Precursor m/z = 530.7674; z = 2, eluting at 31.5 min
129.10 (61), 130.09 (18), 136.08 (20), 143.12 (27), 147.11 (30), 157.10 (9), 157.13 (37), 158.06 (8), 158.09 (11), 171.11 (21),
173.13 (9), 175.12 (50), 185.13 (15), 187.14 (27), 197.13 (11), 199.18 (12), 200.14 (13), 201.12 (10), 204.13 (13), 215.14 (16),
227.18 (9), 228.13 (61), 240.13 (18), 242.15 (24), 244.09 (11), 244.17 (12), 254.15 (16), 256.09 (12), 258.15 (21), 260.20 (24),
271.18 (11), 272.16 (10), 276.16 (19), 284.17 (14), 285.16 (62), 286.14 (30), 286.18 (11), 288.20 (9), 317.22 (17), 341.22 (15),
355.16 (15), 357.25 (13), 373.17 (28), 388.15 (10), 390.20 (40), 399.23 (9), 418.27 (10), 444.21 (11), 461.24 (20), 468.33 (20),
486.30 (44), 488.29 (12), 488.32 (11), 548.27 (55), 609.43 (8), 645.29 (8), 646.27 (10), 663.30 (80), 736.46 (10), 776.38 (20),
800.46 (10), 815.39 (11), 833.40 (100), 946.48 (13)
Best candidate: [Carbamyl]-ALGLDSANEK (confidence 0.99)
Formula: C43H73N13O18 | Monoisotopic mass: 1059.5197 Da | Error: +0.6 ppm | Share of listed intensity explained: 57% | Bonds covered: 9 of 9 | Organism: Homo sapiens
Fragment annotation:
147.11,y1
276.16,y2
390.20,y3
461.24,y4
548.27,y5
663.30,y6
776.38,y7
833.40,y8
946.48,y9
228.13,b2
285.16,b3
129.10,y1-H2O
130.09,y1-NH3
258.15,y2-H2O
373.17,y3-NH3
444.21,y4-NH3
645.29,y6-H2O
646.27,y6-NH3
815.39,y8-H2O
200.14,a2
143.12,internal LG-CO
171.11,internal LG
244.09,internal NE
286.14,internal GLD
388.15,internal DSAN
399.23,internal LGLD

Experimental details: The biological material was derived from Homo sapiens. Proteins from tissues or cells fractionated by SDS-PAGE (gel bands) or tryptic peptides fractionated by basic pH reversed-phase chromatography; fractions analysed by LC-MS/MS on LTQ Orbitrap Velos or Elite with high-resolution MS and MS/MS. Recorded for this sample: clinical group: histologically normal; time: adult; material: monocytes; extract: basic reversed-phase peptide fractionation; method: basic reversed-phase fractionation, LTQ Orbitrap Elite; fraction: 24. Proteolysis: trypsin. Ions fragmented via HCD.